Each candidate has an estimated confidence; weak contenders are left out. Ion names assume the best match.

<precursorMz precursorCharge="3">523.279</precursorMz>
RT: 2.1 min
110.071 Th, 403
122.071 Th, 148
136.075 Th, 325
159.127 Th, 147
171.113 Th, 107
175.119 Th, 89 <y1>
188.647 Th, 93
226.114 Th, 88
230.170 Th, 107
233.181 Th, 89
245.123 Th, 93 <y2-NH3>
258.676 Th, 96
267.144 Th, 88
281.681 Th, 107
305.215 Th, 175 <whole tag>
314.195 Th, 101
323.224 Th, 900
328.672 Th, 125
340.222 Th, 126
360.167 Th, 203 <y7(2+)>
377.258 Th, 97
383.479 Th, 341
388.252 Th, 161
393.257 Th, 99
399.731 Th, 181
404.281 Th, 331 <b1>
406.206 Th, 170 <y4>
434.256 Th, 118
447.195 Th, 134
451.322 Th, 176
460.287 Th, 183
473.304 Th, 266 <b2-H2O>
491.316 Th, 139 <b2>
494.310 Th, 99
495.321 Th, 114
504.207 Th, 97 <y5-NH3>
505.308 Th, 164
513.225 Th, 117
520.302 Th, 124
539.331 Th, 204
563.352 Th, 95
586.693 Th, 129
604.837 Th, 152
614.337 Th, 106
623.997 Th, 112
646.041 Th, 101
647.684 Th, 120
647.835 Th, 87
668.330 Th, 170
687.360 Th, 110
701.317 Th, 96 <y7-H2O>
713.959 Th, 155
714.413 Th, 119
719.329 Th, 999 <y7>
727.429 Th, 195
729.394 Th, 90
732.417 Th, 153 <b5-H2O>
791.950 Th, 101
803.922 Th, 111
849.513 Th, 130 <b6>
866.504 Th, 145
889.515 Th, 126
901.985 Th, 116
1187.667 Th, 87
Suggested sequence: [TMTpro]-VSASTVPTDGSSR, strong
Mods: a TMTpro tag on the N-terminus
Monoisotopic mass: 1566.8174 Da
Intensity explained: 27%
Bonds covered: 5 of 12
From protein: Mitochondrial antiviral-signaling protein (MAVS, Q7Z434)
Organism: Homo sapiens
Measured neutral mass: 1566.815 Da
Order taken from the database: A3-V6, P7-D9, G10-S12

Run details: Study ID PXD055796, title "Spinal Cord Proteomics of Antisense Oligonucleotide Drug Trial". Taxon: Homo sapiens. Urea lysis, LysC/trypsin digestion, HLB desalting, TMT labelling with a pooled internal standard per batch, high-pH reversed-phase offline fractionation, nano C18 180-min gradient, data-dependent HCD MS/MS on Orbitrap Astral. The sample: run type: fraction series; material: spinal cord tissue; extract: high-pH reversed-phase peptide fraction; fraction: 62. Peptides were generated by digestion with trypsin. Peptides were fragmented with HCD and the spectra were recorded on Orbitrap Astral.